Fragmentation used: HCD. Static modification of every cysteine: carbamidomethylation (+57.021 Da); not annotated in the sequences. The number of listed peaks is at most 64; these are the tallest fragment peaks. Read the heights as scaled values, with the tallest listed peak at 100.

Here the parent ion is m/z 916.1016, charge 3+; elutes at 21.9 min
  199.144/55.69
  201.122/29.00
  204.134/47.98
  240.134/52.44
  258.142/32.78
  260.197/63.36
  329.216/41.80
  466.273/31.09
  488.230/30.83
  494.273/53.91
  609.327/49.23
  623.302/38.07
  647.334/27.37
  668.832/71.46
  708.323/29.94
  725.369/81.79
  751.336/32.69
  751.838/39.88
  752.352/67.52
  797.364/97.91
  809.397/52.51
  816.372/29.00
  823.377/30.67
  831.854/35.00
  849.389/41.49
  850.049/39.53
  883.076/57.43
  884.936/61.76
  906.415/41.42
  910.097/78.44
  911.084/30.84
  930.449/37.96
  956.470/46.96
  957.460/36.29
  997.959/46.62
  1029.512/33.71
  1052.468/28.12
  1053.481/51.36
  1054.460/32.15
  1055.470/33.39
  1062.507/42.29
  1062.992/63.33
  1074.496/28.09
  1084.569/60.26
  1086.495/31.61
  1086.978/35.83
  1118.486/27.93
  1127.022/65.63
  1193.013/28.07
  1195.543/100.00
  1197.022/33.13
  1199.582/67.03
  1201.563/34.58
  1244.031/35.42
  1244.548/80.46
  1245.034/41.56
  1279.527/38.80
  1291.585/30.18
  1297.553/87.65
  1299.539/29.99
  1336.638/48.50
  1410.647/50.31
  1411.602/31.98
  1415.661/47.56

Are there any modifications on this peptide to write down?
No modifications to list.

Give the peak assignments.
1195.543,y20++
1297.553,b12
725.369,y12++
910.097,precursor-H2O+++
668.832,y11++
752.352,b7
1199.582,y10
1127.022,y19++
260.197,y2
1084.569,y9
883.076,y23+++
494.273,b5
809.397,y7
240.134,b3-H2O
1053.481,b10
1410.647,b13
609.327,y5
1336.638,y11
956.470,y8
997.959,y17++
1062.507,y18++
849.389,y22+++
906.415,b9-H2O
1279.527,b12-H2O
1244.031,b22++
831.854,b15++
258.142,b3
466.273,a5
1291.585,b23-H2O++
201.122,b2
1118.486,y19-NH3++

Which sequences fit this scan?
1) VTGVHEEATEEDIHDKFAEYGEIK | 99%